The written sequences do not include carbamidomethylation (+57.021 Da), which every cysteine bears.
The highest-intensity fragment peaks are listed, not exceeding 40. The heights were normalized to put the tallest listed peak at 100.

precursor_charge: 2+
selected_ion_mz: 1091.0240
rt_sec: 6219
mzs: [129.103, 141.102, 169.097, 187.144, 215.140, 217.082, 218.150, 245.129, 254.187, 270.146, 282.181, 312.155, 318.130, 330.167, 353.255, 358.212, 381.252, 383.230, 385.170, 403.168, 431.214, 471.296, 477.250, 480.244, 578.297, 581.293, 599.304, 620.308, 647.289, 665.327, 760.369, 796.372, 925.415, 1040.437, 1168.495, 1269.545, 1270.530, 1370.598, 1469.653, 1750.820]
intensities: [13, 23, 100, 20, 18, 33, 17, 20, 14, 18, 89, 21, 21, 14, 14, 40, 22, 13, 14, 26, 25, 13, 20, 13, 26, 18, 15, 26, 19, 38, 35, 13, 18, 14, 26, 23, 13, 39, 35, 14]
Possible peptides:
1. LTDTPAIVTTGADEMSTQMAK (near certain, 99%)
Mods: none
Calculated monoisotopic mass: 2180.0341 Da
Matched intensity: 77%
Source protein: Chaperone protein HtpG (htpG, B4F1Q3)
Position in protein: 533-553
Protein's organism: Proteus mirabilis
Order taken from the database: L1-T2, P5-A6, G11-A12, Q18-M19, A20-K21
Fragment assignments: 129.103 is y1-H2O, 141.102 is int PA-CO, 169.097 is int PA, 187.144 is a2, 215.140 is b2, 217.082 is int TD, 218.150 is y2, 270.146 is int TPA, 282.181 is int PAI, 312.155 is b3-H2O, 318.130 is int TDT, 330.167 is b3, 381.252 is int PAIV, 383.230 is int TPAI, 385.170 is int DTPA, 431.214 is b4, 477.250 is y4, 578.297 is y5, 581.293 is b6-H2O, 599.304 is b6, 665.327 is y6, 796.372 is y7, 925.415 is y8, 1040.437 is y9, 1168.495 is y11, 1269.545 is y12, 1370.598 is y13, 1469.653 is y14, 1750.820 is y17

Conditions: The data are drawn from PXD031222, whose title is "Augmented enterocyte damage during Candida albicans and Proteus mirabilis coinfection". The study's record names Candida albicans and Proteus mirabilis HI4320. Sample conditions: strain: HI4320; medium: KBM cell culture medium; treatment: none (unconditioned medium); time: 5 h. Cleavage enzyme: trypsin. What were the spectra measured on? Q Exactive HF.